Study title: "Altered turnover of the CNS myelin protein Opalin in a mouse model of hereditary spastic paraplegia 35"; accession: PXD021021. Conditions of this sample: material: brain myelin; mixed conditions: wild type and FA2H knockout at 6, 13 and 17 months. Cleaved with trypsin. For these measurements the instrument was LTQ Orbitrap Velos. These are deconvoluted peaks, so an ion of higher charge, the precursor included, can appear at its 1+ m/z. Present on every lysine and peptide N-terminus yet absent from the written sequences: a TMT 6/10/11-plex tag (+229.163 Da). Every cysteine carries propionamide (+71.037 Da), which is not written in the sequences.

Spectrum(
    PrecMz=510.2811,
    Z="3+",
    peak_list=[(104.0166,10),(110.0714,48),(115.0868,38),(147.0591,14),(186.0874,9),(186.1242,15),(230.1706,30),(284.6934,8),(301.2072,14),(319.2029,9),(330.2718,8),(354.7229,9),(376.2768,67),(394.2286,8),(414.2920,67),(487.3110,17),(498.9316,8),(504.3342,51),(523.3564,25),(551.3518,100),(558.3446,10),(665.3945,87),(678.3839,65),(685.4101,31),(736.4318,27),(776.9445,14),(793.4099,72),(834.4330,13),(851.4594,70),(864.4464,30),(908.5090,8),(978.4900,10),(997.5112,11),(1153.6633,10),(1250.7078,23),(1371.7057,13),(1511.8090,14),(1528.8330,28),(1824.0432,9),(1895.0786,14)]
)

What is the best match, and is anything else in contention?
ALHNADCQK
Confidence: confident
Other possibilities: none found

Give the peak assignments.
110.07	imm(H)
186.09	NA internal
230.17	cleaved tag
301.21	b(1)+
376.28	y(1)+
414.29	b(2)+
487.31	y(2)-NH3+
504.33	y(2)+
523.36	a(3)+
551.35	b(3)+
665.39	b(4)+
678.38	y(3)+
736.43	b(5)+
793.41	y(4)+
834.43	b(6)-NH3+
851.46	b(6)+
864.45	y(5)+
978.49	y(6)+
1528.83	precursor+

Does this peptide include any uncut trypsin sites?
No missed sites.